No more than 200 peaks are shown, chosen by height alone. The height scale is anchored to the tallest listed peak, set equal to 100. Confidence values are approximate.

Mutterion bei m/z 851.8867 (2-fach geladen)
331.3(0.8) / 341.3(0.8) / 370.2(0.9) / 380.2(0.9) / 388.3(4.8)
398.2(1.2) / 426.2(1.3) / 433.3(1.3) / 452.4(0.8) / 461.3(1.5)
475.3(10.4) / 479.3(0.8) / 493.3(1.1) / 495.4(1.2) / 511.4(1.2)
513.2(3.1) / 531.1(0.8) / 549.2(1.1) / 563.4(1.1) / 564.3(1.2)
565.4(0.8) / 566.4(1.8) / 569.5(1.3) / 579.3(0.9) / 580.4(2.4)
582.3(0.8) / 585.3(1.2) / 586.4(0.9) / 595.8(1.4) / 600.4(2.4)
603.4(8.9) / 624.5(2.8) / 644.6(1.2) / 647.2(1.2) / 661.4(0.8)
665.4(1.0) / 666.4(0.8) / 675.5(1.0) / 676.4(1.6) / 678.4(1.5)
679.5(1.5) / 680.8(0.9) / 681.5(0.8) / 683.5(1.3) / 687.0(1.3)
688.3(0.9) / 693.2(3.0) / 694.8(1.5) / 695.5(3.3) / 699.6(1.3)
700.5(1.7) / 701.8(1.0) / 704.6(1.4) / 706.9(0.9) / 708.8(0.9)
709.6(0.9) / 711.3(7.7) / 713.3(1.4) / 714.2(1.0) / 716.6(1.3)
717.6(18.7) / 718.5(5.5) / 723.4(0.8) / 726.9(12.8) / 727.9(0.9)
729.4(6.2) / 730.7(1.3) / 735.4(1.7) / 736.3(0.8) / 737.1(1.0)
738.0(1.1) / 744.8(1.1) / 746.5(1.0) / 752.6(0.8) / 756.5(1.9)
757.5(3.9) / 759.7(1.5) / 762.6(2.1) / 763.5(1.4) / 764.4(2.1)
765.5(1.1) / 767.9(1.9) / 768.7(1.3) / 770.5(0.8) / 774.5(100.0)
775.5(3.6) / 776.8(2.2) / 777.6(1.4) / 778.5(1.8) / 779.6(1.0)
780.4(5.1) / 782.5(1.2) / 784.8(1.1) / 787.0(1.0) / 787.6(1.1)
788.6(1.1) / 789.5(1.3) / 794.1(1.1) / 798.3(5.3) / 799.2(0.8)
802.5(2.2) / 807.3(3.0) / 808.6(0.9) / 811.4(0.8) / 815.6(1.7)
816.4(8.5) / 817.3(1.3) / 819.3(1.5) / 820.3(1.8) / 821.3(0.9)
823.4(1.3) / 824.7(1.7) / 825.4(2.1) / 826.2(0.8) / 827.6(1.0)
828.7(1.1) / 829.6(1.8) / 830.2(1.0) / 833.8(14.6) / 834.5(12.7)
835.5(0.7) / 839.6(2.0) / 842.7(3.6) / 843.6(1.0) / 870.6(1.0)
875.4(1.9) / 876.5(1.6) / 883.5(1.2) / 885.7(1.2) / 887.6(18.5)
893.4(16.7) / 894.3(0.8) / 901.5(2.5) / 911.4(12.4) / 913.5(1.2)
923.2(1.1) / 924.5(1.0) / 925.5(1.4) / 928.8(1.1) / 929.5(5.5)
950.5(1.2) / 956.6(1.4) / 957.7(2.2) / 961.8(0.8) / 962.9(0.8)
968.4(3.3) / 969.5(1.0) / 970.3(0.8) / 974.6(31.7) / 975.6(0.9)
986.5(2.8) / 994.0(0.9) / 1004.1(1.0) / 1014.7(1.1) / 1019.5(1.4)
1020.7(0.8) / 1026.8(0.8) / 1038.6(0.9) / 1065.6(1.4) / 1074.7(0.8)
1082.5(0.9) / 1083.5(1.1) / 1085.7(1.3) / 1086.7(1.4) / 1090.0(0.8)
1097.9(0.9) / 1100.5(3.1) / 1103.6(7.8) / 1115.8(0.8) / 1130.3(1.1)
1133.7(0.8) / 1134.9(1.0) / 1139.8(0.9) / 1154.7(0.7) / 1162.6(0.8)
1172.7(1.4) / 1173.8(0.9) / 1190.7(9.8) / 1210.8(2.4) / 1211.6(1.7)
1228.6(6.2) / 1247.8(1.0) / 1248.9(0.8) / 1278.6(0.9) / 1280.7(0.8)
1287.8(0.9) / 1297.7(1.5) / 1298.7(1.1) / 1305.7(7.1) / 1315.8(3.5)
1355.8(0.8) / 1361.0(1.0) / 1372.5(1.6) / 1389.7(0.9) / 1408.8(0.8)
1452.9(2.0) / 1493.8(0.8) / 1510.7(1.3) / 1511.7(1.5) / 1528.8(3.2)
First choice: SYFDSESIGNQSGGVR
Posterior probability: 0.99
PTMs: none
Formula: C71H107N21O28
Calculated monoisotopic mass: 1701.7594 Da
Explained intensity: 57%
Neutral mass: 1701.759 Da
Fragment annotation:
* 774.5 = y8
* 974.6 = y10
* 717.6 = y7
* 887.6 = y9
* 726.9 = y14^2
* 911.4 = b8-H2O
* 475.3 = y5
* 1190.7 = y12
* 603.4 = y6
* 816.4 = b7
* 1103.6 = y11
* 711.3 = b6-H2O
* 1305.7 = y13
* 1228.6 = b11
* 729.4 = b6
* 929.5 = b8
* 718.5 = y7+i
* 798.3 = b7-H2O
* 388.3 = y4
* 757.5 = y8-NH3
* 775.5 = y8+i
* 1315.8 = b12
* 968.4 = b9-H2O
* 1528.8 = b15
* 513.2 = b4
* 1100.5 = b10
* 986.5 = b9
* 901.5 = a8
* 600.4 = b5
* 957.7 = y10-NH3
* 1452.9 = y14
* 817.3 = b7+i
* 969.5 = b9-H2O+i
* 975.6 = y10+i
* 799.2 = b7-H2O+i

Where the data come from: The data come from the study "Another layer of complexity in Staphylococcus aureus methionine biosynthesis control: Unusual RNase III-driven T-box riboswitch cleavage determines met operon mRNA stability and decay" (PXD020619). Organism: Staphylococcus aureus subsp. aureus str. Newman. The peptides result from digestion with trypsin. How were the ions fragmented? By CID. Fragment m/z values are accurate only to about 0.5.